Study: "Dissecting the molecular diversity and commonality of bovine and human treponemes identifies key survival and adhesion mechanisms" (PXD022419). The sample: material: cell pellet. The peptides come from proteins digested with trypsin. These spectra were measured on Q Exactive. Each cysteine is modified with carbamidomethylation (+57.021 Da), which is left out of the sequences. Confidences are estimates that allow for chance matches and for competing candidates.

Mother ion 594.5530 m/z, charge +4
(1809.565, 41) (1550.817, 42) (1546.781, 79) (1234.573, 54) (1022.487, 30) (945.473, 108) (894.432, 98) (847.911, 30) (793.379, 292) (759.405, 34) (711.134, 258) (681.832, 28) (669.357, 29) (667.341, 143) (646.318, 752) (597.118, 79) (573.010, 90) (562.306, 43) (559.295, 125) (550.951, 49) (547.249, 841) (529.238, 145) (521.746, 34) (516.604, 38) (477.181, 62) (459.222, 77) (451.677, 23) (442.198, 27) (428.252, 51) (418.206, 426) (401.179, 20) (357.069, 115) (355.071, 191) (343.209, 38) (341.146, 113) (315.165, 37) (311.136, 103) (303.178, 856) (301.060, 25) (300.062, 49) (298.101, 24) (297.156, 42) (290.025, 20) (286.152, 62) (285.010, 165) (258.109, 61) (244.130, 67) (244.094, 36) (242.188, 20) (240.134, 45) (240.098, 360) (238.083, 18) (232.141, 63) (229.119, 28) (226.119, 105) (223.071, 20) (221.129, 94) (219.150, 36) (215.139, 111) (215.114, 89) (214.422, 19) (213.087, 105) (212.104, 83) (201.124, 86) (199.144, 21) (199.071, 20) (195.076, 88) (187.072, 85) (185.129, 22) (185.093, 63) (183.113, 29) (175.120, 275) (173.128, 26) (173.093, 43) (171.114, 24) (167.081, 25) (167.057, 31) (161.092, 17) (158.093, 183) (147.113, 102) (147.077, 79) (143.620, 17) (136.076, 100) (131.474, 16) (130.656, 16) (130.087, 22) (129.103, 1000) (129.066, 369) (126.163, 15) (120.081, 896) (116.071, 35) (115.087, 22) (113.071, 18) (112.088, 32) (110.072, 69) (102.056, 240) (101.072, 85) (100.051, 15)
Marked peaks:
y_1 +R 175.120
y_2 +G 232.141
y_3 +A 303.178
y_4 +D 418.206
y_5 +E 547.249
y_6 +V 646.318
y_7 +F 793.379
y_8 +T 894.432
y_9 +Q 1022.487
y_11 +PD 1234.573
y_12++ +K 681.832
b_2 +EQ 258.109
y_1-NH3 158.093
y_2-NH3 215.114
y_3-NH3 286.152
y_4-NH3 401.179
y_5-H2O 529.238
b_2-H2O 240.098
b_3-H2O 311.136
b_6-H2O 667.341
b_10-H2O++ 562.306
a_1 102.056
internal AG 129.066
internal PD-CO 185.093
internal AD 187.072
internal VE-CO 201.124
internal PD 213.087
internal VE 229.119
internal KI 242.188
internal DQ 244.094
internal DK 244.130
internal ADK 315.165
internal PDQ 341.146
internal ADKI 428.252
internal PDQT 442.198
immonium Q 101.072
immonium R-NH3 112.088
immonium F 120.081
Peptide: EQADKIKAEKPDQTFVEDAGR 0.99
Calculated monoisotopic mass: 2374.1765 Da | Intensity explained: 63% | Backbone bonds with an ion: 12 of 20 | Source protein: Carbamate kinase (HMPREF9195_01152, A0AA87TGI9) | Location: 137-157 | Measured neutral mass: 2374.183 Da | Order not fixed by the main ion series: E1-Q2, A3-E9, P11-D12